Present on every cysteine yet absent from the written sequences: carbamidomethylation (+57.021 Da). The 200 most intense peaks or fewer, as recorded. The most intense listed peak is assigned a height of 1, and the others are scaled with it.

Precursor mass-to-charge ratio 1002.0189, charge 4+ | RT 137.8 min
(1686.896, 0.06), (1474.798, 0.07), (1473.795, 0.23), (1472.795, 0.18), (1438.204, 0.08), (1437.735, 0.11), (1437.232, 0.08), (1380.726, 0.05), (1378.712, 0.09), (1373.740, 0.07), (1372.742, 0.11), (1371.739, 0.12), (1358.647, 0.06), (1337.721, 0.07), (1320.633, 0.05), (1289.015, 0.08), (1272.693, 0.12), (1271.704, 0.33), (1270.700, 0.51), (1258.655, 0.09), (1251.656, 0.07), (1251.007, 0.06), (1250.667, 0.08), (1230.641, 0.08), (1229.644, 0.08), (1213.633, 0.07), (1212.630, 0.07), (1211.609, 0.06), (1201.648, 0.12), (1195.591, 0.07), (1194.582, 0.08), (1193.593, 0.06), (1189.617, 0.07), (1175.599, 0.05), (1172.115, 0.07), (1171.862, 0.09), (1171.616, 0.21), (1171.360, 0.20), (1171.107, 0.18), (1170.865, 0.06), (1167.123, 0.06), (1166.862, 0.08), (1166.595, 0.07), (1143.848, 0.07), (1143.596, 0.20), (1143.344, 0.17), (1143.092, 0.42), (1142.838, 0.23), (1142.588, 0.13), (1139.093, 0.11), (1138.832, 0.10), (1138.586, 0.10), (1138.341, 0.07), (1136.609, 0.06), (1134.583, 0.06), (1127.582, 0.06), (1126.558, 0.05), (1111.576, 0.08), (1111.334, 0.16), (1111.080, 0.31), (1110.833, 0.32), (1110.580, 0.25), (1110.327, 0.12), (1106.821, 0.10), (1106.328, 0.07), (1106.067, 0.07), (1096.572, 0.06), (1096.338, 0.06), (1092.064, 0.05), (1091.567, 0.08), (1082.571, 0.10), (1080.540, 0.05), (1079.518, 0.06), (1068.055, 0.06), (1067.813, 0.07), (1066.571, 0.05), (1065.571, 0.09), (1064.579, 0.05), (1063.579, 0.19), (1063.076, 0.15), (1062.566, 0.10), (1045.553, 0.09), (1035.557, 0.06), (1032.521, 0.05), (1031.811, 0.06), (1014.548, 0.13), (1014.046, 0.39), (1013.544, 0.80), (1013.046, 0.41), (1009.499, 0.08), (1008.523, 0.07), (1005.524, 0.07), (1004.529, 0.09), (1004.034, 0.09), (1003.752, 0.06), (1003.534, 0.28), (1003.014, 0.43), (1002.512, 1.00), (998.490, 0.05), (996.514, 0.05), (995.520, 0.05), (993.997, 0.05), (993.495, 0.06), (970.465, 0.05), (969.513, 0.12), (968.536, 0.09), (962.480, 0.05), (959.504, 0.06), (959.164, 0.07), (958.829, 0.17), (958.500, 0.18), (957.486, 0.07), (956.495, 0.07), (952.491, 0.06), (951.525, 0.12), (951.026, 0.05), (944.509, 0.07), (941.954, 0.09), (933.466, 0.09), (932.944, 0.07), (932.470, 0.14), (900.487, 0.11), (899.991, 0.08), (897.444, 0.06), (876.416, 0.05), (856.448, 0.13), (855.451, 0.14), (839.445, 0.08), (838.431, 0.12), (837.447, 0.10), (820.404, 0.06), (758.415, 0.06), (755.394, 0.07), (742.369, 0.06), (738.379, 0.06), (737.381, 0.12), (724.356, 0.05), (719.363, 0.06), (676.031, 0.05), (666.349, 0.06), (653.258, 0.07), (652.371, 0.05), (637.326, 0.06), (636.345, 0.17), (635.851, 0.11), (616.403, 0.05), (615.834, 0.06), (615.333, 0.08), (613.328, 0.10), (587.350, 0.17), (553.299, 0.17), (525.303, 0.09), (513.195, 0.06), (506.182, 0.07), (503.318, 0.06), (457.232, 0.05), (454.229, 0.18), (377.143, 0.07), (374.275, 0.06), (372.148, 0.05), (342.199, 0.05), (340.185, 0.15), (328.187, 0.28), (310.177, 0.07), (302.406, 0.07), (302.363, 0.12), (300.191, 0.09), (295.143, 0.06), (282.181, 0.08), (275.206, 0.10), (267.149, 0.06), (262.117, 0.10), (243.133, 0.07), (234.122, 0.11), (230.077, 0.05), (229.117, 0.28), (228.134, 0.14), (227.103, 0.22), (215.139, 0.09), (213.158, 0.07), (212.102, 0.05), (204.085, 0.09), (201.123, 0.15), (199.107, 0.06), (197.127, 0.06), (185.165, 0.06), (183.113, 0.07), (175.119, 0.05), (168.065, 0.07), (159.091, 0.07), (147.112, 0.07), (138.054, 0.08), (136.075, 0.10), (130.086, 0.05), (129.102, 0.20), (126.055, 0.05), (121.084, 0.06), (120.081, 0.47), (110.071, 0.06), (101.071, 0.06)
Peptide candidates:
1. ELKQENIINFFEDNFVPEINVTTPSQNEVLEVKK, 99%
Modifications: none; Formula: C180H282N44O59; Precursor error: +1.2 ppm; Bond coverage: 20 of 33; Neutral mass: 4004.046 Da; Order not fixed by the main ion series: E1-L2, K3-E5, F11-E12, D13-F15, P17-E18, I19-V21, P24-N27, E28-V29
What each peak is: y1 at 147.112, y2 at 275.206, y3 at 374.275, y4 at 503.318, y5 at 616.403, y7^3+ at 282.181, y11 at 1270.700, y11^2+ at 635.851, y12 at 1371.739, y13 at 1472.795, y16^2+ at 899.991, y18^2+ at 1013.046, y19^2+ at 1062.566, y22^2+ at 1250.667, y29^3+ at 1126.558, b2 at 243.133, b6 at 742.369, b7 at 855.451, b8 at 968.536, b9 at 1082.571, b10 at 1229.644, b10^2+ at 615.333, y1-H2O at 129.102, y1-NH3 at 130.086, y5-NH3^2+ at 300.191, y20-NH3^2+ at 1127.582, b6-H2O at 724.356, b7-H2O at 837.447, b7-NH3 at 838.431, b8-NH3 at 951.525, b9-NH3 at 1065.571, b10-H2O at 1211.609, b10-NH3 at 1212.630, b15-NH3^2+ at 932.944, a2 at 215.139, a10 at 1201.648, internal PEI at 340.185, internal EVL at 342.199, internal QEN at 372.148, internal DNF at 377.143, internal PEIN at 454.229, internal FEDN at 506.182, internal PEINV at 553.299, imm Q at 101.071, imm F at 120.081, imm F isotope at 121.084, b10^2+ isotope at 615.834, b7-NH3 isotope at 839.445, b7 isotope at 856.448, y16^2+ isotope at 900.487, y18^2+ isotope at 1013.544, y18^2+ 2nd isotope at 1014.046, y18^2+ 3rd isotope at 1014.548, y19^2+ isotope at 1063.076, y19^2+ 2nd isotope at 1063.579, b9-NH3 isotope at 1066.571, b10-NH3 isotope at 1213.633, b10 isotope at 1230.641, y11 isotope at 1271.704, y11 2nd isotope at 1272.693, y12 isotope at 1372.742, y12 2nd isotope at 1373.740, y13 isotope at 1473.795, y13 2nd isotope at 1474.798

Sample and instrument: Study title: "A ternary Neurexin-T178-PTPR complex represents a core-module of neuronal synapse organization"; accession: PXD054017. Species listed for the study: Mus musculus and Rattus norvegicus. Sample conditions: material: brain membrane fraction; treatment: none (input membranes); method: Q Exactive HF-X, HCD top25. enzyme=trypsin. Method used for fragmentation: HCD.